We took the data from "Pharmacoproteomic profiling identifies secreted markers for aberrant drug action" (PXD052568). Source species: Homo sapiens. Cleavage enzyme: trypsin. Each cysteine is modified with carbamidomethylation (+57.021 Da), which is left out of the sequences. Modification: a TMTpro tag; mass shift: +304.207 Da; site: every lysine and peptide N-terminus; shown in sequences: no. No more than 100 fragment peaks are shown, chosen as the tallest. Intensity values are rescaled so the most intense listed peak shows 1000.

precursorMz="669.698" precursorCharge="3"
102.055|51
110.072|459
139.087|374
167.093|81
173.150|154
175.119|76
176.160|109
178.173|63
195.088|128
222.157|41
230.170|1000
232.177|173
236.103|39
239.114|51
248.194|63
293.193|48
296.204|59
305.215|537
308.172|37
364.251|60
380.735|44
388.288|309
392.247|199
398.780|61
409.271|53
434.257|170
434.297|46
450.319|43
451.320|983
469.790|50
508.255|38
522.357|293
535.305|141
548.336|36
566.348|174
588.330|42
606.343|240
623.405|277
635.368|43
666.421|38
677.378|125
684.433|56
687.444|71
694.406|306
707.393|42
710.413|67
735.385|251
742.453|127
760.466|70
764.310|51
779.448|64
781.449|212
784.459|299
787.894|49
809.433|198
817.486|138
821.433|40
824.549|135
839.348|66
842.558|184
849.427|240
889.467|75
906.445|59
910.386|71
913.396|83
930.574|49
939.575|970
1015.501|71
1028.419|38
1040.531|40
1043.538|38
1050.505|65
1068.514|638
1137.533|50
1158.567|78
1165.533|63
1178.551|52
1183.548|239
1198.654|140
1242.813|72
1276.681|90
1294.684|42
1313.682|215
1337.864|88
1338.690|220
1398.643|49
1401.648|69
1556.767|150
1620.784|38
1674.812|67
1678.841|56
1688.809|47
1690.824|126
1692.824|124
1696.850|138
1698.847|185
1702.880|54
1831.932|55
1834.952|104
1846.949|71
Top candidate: SKN(deam)GSDDQDK
Conf.: almost certain, 99%
Modified residues: deamidation on N3
Theoretical neutral mass: 2006.0738 Da
Explained intensity: 37%
Cleavages seen: 7 of 9
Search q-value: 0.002
Source protein: Kinectin (KTN1, Q86UP2)
Taxon: Homo sapiens
Observed mass: 2006.072 Da
Stretches of unproven order: G4-D6
Fragment annotation: y1 451.320, b3 939.575, y7 1068.514, intact tag 305.215, y3 694.406, y8 1183.548, b7 1313.682, b1 392.247, y4 809.433, y2 566.348, b9 1556.767, b6 1198.654, b2 824.549, y3-17 677.378, y7-18 1050.505, y8-18 1165.533, a1 364.251, y5-18 906.445, y1-17 434.297, y2-18 548.336